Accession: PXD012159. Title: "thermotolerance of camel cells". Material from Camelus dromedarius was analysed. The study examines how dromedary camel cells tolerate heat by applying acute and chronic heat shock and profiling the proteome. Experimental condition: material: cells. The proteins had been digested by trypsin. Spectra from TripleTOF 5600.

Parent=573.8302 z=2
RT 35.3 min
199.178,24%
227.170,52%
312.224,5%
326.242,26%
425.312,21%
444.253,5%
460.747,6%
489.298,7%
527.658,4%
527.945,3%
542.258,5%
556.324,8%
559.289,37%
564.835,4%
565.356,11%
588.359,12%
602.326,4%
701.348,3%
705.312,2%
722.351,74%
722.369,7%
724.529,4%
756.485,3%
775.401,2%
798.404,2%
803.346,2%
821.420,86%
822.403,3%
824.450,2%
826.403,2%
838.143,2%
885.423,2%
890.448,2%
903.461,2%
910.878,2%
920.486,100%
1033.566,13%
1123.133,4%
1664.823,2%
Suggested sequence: LLVVYPWTR
Estimated confidence: almost certain, 99%
Mods: none
Chemical formula: C57H87N13O12
Theoretical neutral mass: 1145.6597 Da
Bond coverage: 5 of 8
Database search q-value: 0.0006
Peak labels: 559.289 y4+, 722.369 y5+, 821.420 y6+, 920.486 y7+, 460.747 y7++, 1033.566 y8+, 227.170 b2+, 326.242 b3+, 425.312 b4+, 588.359 b5+, 542.258 y4-NH3+, 705.312 y5-NH3+, 903.461 y7-NH3+, 199.178 a2+, 564.835 precursor-H2O++, 312.224 int. LVV